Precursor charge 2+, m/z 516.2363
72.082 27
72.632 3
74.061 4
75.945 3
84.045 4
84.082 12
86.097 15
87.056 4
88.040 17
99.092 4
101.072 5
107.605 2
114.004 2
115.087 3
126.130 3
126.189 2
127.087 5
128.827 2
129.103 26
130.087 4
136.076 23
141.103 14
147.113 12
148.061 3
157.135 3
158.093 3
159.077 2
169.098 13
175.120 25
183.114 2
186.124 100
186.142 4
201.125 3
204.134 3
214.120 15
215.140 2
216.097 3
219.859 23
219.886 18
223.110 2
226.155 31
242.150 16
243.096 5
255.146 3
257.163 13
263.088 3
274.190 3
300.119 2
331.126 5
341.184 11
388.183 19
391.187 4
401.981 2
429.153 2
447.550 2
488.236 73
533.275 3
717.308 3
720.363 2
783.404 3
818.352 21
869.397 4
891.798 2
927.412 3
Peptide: NVTNDPKDE
Est. probability: 0.99
Calculated monoisotopic mass: 1030.4567 Da
Intensity explained: 47%
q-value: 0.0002
Protein: Cytochrome c oxidase subunit 7C, mitochondrial (COX7CL, A0A0B4LF36)
Neutral mass: 1030.458 Da
Stretches of unproven order: N1-V2, N4-D5
Explained peaks: y1 = 148.061; y2 = 263.088; y3 = 391.187; y4 = 488.236; y6 = 717.308; y7 = 818.352; b2 = 214.120; a1 = 87.056; a2 = 186.124; internal TND = 331.126; internal DPK = 341.184; imm. V = 72.082; imm. T = 74.061; imm. E-H2O = 84.045; imm. K-NH3 = 84.082; imm. D = 88.040

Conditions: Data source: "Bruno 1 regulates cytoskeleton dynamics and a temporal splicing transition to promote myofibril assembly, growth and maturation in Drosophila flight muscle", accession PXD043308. Taxonomy: Drosophila melanogaster. Protease used: trypsin. Instrument: Q Exactive HF; fragmentation: HCD.